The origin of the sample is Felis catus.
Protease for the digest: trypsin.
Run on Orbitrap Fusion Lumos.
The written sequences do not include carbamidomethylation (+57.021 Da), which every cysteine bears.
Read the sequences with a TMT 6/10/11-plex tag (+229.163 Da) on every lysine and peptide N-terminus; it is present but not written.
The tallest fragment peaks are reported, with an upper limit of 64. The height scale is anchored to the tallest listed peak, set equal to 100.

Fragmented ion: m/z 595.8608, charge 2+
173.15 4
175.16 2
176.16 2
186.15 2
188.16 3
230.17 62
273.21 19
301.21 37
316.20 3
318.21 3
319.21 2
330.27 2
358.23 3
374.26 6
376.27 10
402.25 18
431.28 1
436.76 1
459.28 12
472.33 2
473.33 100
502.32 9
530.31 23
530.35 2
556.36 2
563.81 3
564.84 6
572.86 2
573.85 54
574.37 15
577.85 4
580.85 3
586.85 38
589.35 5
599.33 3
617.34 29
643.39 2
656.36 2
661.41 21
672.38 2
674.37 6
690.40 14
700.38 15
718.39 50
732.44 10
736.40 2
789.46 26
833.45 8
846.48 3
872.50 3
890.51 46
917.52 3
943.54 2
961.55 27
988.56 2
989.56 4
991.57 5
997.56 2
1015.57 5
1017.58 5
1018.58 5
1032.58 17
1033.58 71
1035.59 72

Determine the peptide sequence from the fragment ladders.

Taking the precursor at m/z 595.8608 with its charge of 2+, we get a neutral mass of 1189.707 Da.

Series: y; read from: C-terminus; start: water plus a proton (19.018):
y1 376.27: +357.25 = K(+229.16)
y2 473.33: +97.06 = P
y3 574.37: +101.04 = T
y4 661.41: +87.04 = S
y5 732.44: +71.03 = A
y6 789.46: +57.02 = G
y7 890.51: +101.05 = T
Last y ion to MH+: 300.20 = A with the terminal +229.16

Reading the b ions from the N-terminus, with a proton (1.007) as the start:
b1 301.21: +300.20 = A with the terminal +229.16
b2 402.25: +101.04 = T
b3 459.28: +57.03 = G
b4 530.31: +71.03 = A
b5 617.34: +87.03 = S
b6 718.39: +101.05 = T
Delta mass, final b ion to full peptide (MH+ minus water): 454.31 = a gap that may be K(+229.16) + P (this step gives no order)

The matching peptide is ATGASTPK; 1189.707 Da is its calculated mass.

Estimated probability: 0.99
Interpreted peaks:
376.27  y1+
473.33  y2+
574.37  y3+
661.41  y4+
732.44  y5+
789.46  y6+
890.51  y7+
301.21  b1+
402.25  b2+
459.28  b3+
530.31  b4+
617.34  b5+
718.39  b6+
556.36  y3-H2O+
643.39  y4-H2O+
872.50  y7-H2O+
436.76  y7-H2O++
599.33  b5-H2O+
700.38  b6-H2O+
273.21  a1+
374.26  a2+
431.28  a3+
502.32  a4+
589.35  a5+
690.40  a6+
586.85  p-H2O++
230.17  tag ion